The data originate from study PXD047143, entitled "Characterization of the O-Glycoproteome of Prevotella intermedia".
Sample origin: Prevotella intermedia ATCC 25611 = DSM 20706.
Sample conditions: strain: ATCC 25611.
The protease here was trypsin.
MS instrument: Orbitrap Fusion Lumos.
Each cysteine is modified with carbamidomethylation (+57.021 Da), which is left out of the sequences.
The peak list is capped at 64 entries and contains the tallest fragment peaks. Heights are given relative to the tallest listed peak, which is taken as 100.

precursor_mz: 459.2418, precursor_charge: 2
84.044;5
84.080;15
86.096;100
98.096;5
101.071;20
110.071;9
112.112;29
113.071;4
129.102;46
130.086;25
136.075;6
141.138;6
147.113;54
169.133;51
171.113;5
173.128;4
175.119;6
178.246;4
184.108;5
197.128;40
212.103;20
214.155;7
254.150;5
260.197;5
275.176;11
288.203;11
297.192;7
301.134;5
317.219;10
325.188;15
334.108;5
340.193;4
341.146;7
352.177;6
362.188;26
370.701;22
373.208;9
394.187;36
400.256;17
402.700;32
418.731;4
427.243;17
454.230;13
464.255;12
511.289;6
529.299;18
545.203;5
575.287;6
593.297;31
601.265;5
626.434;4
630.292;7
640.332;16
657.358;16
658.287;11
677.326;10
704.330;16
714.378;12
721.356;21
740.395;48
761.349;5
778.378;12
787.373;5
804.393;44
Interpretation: [Delta:H(2)C(2)]-LGQEM[Oxidation]GIK (85%); none of these (15%)
Theoretical neutral mass: 916.4688 Da | Order taken from the database: none
Annotated peaks:
* 84.044 = E-H2O immonium
* 84.080 = K-NH3 immonium
* 86.096 = L/I immonium
* 101.071 = Q immonium
* 112.112 = a1+
* 129.102 = y1-H2O+
* 130.086 = y1-NH3+
* 147.113 = y1+
* 169.133 = a2+
* 171.113 = int GI
* 197.128 = b2+
* 260.197 = y2+
* 297.192 = a3+
* 317.219 = y3+
* 325.188 = b3+
* 334.108 = int EM[Oxidation]G
* 352.177 = y6-H2O++
* 400.256 = y4-CH4SO+
* 427.243 = p-CH4SO++
* 454.230 = b4+
* 464.255 = y4+
* 529.299 = y5-CH4SO+
* 575.287 = y5-H2O+
* 593.297 = y5+
* 601.265 = b5+
* 630.292 = a6+
* 657.358 = y6-CH4SO+
* 658.287 = b6+
* 704.330 = y6-NH3+
* 714.378 = y7-CH4SO+
* 721.356 = y6+
* 761.349 = y7-NH3+
* 778.378 = y7+